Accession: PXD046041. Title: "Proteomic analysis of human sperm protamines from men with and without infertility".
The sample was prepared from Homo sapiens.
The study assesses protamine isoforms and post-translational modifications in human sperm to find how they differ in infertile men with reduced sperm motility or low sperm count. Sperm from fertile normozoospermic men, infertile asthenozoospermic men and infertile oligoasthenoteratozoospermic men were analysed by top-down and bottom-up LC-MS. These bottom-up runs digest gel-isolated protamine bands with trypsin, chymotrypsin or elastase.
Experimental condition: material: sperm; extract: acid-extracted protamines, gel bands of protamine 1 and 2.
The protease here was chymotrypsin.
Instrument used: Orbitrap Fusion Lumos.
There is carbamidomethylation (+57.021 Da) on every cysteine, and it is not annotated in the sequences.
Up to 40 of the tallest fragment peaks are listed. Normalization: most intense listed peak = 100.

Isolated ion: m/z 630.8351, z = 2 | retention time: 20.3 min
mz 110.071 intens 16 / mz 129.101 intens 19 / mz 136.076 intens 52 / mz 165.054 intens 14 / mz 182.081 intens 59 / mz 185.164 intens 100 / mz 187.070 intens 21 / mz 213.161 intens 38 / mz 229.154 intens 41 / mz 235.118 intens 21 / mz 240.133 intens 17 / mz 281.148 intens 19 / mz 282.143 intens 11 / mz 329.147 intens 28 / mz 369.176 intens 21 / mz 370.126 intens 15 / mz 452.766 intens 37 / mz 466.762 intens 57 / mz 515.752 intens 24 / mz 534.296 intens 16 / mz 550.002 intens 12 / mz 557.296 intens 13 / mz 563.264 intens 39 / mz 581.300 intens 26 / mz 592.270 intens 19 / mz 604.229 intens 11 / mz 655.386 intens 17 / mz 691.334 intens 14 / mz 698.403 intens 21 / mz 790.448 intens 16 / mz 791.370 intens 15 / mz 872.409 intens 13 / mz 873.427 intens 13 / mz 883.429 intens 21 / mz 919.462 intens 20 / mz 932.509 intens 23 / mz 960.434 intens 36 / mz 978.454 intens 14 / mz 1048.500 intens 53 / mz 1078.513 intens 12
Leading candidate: VIEKDLPHYF (99%)
Elemental formula: C61H89N13O16
Backbone bonds with an ion: 6 of 9
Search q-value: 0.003
Protein match: Phospholipid hydroperoxide glutathione peroxidase GPX4 (GPX4, P36969)
Residues: 188-197
Organism: Homo sapiens
Order taken from the database: D5-L6, P7-H8, Y9-F10
What each peak is:
y2: 329.15
y4: 563.26
y6: 791.37
y7: 919.46
y8: 1048.50
y9++: 581.30
b2: 213.16
b6: 698.40
b8: 932.51
b8++: 466.76
y8-H2O++: 515.75
a2: 185.16
int PH: 235.12
imm H: 110.07
imm Y: 136.08